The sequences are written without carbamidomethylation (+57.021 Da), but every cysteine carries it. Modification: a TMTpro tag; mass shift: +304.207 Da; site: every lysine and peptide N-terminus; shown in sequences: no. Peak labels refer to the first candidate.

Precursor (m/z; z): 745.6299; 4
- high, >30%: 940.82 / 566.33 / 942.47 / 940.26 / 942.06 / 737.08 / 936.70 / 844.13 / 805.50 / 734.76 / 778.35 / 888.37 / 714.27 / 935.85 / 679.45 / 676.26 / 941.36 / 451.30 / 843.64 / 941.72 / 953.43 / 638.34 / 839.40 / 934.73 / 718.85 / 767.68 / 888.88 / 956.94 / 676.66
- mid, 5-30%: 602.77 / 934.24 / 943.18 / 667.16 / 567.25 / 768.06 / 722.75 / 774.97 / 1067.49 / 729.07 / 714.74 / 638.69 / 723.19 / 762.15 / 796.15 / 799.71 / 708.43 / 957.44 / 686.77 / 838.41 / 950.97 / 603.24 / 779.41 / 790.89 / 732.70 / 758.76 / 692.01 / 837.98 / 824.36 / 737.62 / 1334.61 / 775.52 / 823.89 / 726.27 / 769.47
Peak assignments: y1 at 451.30; y2 at 566.33; y3 at 679.45; y4 at 839.40; y5 at 953.43; y7 2+ at 602.77; y8 2+ at 667.16; y12 3+ at 734.76; b4 at 778.35; b8 2+ at 824.36; b9 2+ at 888.37; b14 3+ at 805.50; y10 3+ or b10 3+ at 638.34; y10 2+ or b10 2+ at 956.94; y6 or b6 at 1067.49; y2 13C at 567.25; b4 13C at 779.41
Assignment: TWADECKFEHNNCLDK (confidence 99%)
Calculated monoisotopic mass: 2978.4836 Da
Share of listed intensity explained: 31%
Bond coverage: 8 of 15
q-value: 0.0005

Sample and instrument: Sample from Macaca mulatta. Sample conditions: run type: fraction series; material: seminal fluid; mixed conditions: pre-THC, moderate THC, heavy THC and post-discontinuation samples plus pooled reference. The protein sample was treated with trypsin for digestion. Instrument | Orbitrap Fusion. Fragment masses are of low resolution, good to about 0.5 m/z.